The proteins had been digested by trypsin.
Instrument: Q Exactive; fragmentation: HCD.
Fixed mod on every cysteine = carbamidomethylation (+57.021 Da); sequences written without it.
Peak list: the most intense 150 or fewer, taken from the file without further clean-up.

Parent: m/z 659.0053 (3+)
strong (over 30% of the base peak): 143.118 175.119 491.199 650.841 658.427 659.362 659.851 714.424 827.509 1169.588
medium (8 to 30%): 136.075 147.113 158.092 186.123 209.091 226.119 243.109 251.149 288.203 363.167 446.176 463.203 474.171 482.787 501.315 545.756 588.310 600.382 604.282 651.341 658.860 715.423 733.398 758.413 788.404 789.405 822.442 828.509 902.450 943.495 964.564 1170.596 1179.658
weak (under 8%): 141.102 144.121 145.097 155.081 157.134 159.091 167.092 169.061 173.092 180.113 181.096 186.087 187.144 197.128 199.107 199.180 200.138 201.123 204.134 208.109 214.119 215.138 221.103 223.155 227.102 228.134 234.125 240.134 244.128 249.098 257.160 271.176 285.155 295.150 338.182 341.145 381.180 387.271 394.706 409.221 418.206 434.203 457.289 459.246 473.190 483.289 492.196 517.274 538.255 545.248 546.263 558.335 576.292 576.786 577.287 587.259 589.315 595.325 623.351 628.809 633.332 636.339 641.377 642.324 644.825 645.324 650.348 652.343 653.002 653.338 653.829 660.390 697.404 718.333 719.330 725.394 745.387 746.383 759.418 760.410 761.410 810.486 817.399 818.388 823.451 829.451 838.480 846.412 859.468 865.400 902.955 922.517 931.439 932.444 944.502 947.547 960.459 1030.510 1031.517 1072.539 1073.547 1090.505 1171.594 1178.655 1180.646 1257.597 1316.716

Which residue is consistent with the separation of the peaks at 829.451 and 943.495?
The distance between the peaks is 114.044, which fits the residue mass of asparagine (N), 114.043.

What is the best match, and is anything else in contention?
QPATASLHPENAGIAVNER, firm, 99%

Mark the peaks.
| m/z | ion |
|---|---|
| 158.09 | y1-NH3 |
| 175.12 | y1 |
| 208.11 | b2-H2O |
| 209.09 | b2-NH3 |
| 226.12 | b2 |
| 243.11 | internal NAG |
| 244.13 | internal ATA |
| 285.16 | internal AVN |
| 338.18 | internal SLH |
| 341.15 | internal PEN |
| 381.18 | b4-NH3 |
| 394.71 | b8-H2O^2+ |
| 409.22 | internal ASLH |
| 418.21 | y3 |
| 517.27 | y4 |
| 576.29 | y11-H2O^2+ |
| 576.79 | y11-NH3^2+ |
| 577.29 | y11-NH3^2+ iso1 |
| 588.31 | y5 |
| 589.32 | y5 iso1 |
| 628.81 | b13-H2O^2+ |
| 644.83 | y12-H2O^2+ |
| 645.32 | y12-H2O^2+ iso1 |
| 653.00 | precursor-H2O^3+ |
| 653.34 | precursor-H2O^3+ iso1 |
| 653.83 | y12^2+ |
| 758.41 | y7 |
| 759.42 | y7 iso1 |
| 788.40 | b8-H2O |
| 789.41 | b8-H2O iso1 |
| 829.45 | y8 |
| 943.50 | y9 |
| 944.50 | y9 iso1 |
| 1072.54 | y10 |
| 1073.55 | y10 iso1 |
| 1169.59 | y11 |
| 1170.60 | y11 iso1 |
| 1171.59 | y11 iso2 |
| 1257.60 | b13-NH3 |

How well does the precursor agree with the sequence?
Error in ppm: +1.1 (calculated m/z 659.0046).